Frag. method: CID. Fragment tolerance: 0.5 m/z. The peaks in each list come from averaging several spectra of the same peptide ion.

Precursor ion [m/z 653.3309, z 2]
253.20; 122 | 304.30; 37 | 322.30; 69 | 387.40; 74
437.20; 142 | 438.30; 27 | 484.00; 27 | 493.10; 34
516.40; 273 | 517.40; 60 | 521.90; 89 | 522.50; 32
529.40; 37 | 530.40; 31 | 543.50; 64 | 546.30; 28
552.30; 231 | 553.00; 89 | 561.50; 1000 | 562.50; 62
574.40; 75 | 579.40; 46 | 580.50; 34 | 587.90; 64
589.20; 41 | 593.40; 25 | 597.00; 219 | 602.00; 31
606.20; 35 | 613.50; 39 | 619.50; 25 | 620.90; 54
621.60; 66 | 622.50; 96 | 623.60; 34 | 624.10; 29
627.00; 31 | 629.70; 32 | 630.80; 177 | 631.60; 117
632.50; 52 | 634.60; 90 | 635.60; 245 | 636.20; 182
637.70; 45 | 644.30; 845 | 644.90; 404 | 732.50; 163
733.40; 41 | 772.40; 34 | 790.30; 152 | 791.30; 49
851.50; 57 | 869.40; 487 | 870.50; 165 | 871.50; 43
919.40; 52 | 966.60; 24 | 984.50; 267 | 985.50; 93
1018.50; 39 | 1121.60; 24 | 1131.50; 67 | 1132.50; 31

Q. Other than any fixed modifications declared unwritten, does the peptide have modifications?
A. No, nothing to report.

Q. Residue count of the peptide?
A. The peptide is 11 residues long.

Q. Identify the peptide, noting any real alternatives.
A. IAHDHTDEVIR 99%

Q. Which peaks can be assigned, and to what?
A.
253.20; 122 unassigned | 304.30; 37 b3-H2O | 322.30; 69 b3 | 387.40; 74 y3
437.20; 142 b4 | 438.30; 27 b4+i | 484.00; 27 unassigned | 493.10; 34 unassigned
516.40; 273 y4 | 517.40; 60 y4+i | 521.90; 89 unassigned | 522.50; 32 unassigned
529.40; 37 unassigned | 530.40; 31 unassigned | 543.50; 64 unassigned | 546.30; 28 unassigned
552.30; 231 unassigned | 553.00; 89 unassigned | 561.50; 1000 y9²⁺ | 562.50; 62 unassigned
574.40; 75 b5 | 579.40; 46 unassigned | 580.50; 34 unassigned | 587.90; 64 unassigned
589.20; 41 unassigned | 593.40; 25 unassigned | 597.00; 219 y10²⁺ | 602.00; 31 unassigned
606.20; 35 unassigned | 613.50; 39 y5-H2O | 619.50; 25 unassigned | 620.90; 54 unassigned
621.60; 66 unassigned | 622.50; 96 unassigned | 623.60; 34 unassigned | 624.10; 29 unassigned
627.00; 31 unassigned | 629.70; 32 unassigned | 630.80; 177 unassigned | 631.60; 117 unassigned
632.50; 52 unassigned | 634.60; 90 unassigned | 635.60; 245 unassigned | 636.20; 182 unassigned
637.70; 45 unassigned | 644.30; 845 precursor-H2O²⁺ | 644.90; 404 unassigned | 732.50; 163 y6
733.40; 41 y6+i | 772.40; 34 b7-H2O | 790.30; 152 b7 | 791.30; 49 b7+i
851.50; 57 y7-H2O | 869.40; 487 y7 | 870.50; 165 y7+i | 871.50; 43 unassigned
919.40; 52 b8 | 966.60; 24 y8-H2O | 984.50; 267 y8 | 985.50; 93 y8+i
1018.50; 39 b9 | 1121.60; 24 y9 | 1131.50; 67 b10 | 1132.50; 31 b10+i

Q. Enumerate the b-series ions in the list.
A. b3, b4, b5, b7, b8, b9 and b10.